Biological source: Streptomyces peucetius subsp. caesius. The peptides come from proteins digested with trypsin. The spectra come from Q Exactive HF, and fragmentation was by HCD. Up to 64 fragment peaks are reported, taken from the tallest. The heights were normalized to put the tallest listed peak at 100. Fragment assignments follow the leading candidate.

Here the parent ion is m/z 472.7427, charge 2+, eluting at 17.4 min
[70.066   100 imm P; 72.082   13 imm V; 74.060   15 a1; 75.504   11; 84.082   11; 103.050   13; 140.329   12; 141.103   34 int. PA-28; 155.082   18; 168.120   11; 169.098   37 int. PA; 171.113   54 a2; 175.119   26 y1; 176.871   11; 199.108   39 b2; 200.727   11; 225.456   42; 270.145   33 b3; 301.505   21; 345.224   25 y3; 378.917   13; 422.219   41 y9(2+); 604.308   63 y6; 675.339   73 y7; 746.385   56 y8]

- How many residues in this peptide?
  Residue count: 10.

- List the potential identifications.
  #1 TPAAGSDAVR [almost certain, 99%]

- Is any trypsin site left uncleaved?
  The peptide contains none.

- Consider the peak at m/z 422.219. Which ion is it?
  The ion observed at m/z 422.219 is y9(2+). It represents the last 9 residues (PAAGSDAVR), charge 2+.

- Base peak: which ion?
  Ion: imm P. m/z: 70.066. Corresponds to the immonium ion of proline.